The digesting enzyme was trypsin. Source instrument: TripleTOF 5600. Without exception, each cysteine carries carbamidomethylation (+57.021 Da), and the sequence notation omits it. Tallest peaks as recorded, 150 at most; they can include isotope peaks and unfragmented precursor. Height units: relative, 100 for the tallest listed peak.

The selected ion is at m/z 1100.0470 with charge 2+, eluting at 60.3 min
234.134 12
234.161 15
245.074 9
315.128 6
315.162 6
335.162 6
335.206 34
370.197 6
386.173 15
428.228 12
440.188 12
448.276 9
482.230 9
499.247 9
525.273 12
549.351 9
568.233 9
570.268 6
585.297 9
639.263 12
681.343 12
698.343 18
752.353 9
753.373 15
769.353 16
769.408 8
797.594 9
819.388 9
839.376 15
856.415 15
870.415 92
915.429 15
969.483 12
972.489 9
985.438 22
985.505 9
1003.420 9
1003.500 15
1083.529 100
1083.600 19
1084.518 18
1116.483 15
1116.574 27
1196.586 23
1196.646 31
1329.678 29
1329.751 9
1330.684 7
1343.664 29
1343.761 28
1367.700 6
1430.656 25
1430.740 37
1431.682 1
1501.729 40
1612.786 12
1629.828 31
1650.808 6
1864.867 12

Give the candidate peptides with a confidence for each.
AIANEAQASFINVSM[Oxidation]STITSK (firm)

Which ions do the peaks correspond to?
y10: 1083.529
y8: 870.415
y14: 1501.729
y13: 1430.740
y15: 1629.828
b13: 1329.678
y12: 1343.664
b11: 1116.574
b7: 698.343
b9-NH3: 839.376
b9: 856.415
b10: 1003.500
y9: 969.483
y15-NH3: 1612.786
y4: 448.276
b5-NH3: 482.230
b5: 499.247
b8-NH3: 752.353
y18²⁺: 972.489
b13+i: 1330.684
internal ANE: 315.128
b16: 1650.808

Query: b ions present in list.
b5, b7, b9, b10, b11, b13 and b16.

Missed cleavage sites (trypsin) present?
The peptide contains none.

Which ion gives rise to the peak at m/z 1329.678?
m/z 1329.678 corresponds to b13, i.e. the first 13 residues (AIANEAQASFINV), charge 1+.